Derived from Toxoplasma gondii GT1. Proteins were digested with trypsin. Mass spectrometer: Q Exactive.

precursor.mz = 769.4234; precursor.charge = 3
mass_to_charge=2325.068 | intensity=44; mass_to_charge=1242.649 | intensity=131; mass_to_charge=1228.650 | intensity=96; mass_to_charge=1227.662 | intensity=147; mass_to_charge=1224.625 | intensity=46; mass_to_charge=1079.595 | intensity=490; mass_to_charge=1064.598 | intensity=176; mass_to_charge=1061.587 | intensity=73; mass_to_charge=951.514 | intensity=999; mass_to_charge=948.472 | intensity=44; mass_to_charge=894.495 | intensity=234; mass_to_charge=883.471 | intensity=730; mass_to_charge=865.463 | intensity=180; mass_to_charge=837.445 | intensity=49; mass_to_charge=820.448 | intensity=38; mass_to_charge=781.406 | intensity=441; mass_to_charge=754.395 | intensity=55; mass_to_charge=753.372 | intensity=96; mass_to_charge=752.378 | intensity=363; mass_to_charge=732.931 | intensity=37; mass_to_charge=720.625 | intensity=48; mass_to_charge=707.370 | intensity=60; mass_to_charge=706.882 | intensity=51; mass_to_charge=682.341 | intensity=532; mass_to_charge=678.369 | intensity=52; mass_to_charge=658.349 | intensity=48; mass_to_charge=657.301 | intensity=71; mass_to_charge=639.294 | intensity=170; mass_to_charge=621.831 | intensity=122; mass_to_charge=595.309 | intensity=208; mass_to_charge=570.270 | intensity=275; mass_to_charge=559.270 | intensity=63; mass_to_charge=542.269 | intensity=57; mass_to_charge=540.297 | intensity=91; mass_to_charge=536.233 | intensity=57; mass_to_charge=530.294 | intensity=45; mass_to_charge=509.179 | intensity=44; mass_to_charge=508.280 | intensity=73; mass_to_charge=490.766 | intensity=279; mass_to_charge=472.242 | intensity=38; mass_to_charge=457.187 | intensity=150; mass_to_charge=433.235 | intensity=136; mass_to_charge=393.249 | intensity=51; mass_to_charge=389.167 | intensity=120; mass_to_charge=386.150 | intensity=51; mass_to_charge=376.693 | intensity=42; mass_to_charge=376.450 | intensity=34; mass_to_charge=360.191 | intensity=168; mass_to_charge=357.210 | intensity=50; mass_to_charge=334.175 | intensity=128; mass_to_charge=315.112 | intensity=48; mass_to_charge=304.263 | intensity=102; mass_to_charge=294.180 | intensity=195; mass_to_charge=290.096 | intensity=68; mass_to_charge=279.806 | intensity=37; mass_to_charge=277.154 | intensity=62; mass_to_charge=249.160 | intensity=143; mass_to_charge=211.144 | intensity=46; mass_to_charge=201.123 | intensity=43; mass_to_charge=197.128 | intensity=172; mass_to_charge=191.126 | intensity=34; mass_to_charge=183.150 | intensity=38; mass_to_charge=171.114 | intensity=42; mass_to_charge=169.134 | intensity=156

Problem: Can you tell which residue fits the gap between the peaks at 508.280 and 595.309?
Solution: Difference 87.029, in line with serine (S) (residue mass 87.032).

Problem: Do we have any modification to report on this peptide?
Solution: Yep: carbamidomethylation on C4.

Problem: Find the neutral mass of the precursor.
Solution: 2305.248 Da, found by subtracting 1.00728 from the m/z and multiplying the difference by 3.

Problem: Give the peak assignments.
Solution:
internal IG: 171.11
a2: 183.15
y3++: 197.13
internal LS: 201.12
b2: 211.14
y2-NH3: 277.15
internal SSD: 290.10
y2: 294.18
internal PGC(cam): 315.11
internal YIG: 334.18
internal PVY: 360.19
internal PGC(cam)A: 386.15
internal VSSD: 389.17
y3: 393.25
internal PGC(cam)AA: 457.19
y4: 508.28
internal PVYIG: 530.29
b6: 570.27
y5: 595.31
y6: 682.34
b8-H2O: 752.38
y7: 781.41
b9-H2O: 865.46
b9: 883.47
y8: 894.50
y9: 951.51
b11-H2O: 1061.59
y10: 1064.60
b11: 1079.60
y11: 1227.66
b12: 1242.65

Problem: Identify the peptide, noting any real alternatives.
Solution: IPGC(cam)AALSLPVYIGLVSSDVFK [90%]; or IPGC(cam)AASLLPVYIGLVSSDVFK [5%]
Two adjacent residues could be the other way round.